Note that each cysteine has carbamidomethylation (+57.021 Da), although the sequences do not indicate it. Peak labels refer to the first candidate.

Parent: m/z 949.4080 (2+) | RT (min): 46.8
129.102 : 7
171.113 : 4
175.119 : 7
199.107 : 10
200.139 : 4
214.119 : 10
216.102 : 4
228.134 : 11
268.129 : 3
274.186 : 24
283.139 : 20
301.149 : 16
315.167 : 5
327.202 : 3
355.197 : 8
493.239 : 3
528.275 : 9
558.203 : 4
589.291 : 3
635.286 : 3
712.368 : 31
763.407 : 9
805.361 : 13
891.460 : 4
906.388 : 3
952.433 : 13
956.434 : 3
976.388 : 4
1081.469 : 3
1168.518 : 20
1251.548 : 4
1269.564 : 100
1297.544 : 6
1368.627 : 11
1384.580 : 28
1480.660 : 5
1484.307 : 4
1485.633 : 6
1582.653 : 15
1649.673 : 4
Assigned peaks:
  175.119 y1 +R
  274.186 y2 +V
  589.291 y5 +AED
  805.361 y7 +SE
  952.433 y8 +F
  1081.469 y9 +E
  1168.518 y10 +S
  1297.544 y11 +E
  1384.580 y12 +S
  1485.633 y13 +T
Top hit: WEPTSESEFSEAEDVR [0.99]
Elemental formula: C81H116N20O33 | Calculated monoisotopic mass: 1896.8014 Da | Precursor neutral mass: 1896.801 Da | Order taken from the database: W1-P3, S10-E11, A12-D14
Further peaks fit a co-eluting peptide: VNSVQVPTDDEPYASFK [z=2] - b2 214.119, b3 301.149, b5 528.275, y6 712.368, y8 956.434, y11 1269.564, y12 1368.627

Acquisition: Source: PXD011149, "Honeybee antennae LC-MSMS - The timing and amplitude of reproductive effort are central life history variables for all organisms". The sample is from Apis mellifera. Cleavage enzyme: trypsin. Instrument: Q Exactive.